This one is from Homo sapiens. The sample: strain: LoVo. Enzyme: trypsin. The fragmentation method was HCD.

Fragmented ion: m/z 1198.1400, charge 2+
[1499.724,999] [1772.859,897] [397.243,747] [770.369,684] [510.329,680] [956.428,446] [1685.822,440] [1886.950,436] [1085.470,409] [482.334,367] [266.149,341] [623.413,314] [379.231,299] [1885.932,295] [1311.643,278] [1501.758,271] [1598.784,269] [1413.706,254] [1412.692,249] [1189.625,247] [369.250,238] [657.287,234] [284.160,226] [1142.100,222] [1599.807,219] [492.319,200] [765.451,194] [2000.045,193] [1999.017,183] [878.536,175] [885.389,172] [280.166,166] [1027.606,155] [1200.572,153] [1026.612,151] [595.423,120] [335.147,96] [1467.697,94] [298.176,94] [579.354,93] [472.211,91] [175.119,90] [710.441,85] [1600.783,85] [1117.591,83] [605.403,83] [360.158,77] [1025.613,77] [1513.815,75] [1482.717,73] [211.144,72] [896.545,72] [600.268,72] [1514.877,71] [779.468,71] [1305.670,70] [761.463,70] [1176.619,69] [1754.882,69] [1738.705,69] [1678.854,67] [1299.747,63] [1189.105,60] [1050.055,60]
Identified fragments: 175.12 [y1] | 335.15 [y2] | 472.21 [y3] | 600.27 [y4] | 657.29 [y5] | 770.37 [y6] | 885.39 [y7] | 956.43 [y8] | 1085.47 [y9] | 1311.64 [y11] | 1412.69 [y12] | 1499.72 [y13] | 1598.78 [y14] | 1685.82 [y15] | 1772.86 [y16] | 1885.93 [y17] | 1999.02 [y18] | 211.14 [b2] | 298.18 [b3] | 397.24 [b4] | 510.33 [b5] | 623.41 [b6] | 710.44 [b7] | 896.55 [b9] | 1482.72 [y13-17] | 280.17 [b3-18] | 379.23 [b4-18] | 492.32 [b5-18] | 605.40 [b6-18] | 779.47 [b8-18] | 878.54 [b9-18] | 369.25 [a4] | 482.33 [a5] | 1189.63 [precursor-17^2] | 266.15 [internal PSV-18] | 284.16 [internal PSV] | 1413.71 [y12 isotope] | 1886.95 [y17 isotope]
Suggested sequence: LPSVLISSVSTLLEADLGQHC[+57.0215]R
Reliability: high
PTMs: carbamidomethylation on C21 | Elemental formula: C103H175N29O34S | Monoisotopic mass: 2394.2577 Da | Precursor mass error: +3.2 ppm | Organism: Homo sapiens | Stretches of unproven order: L1-P2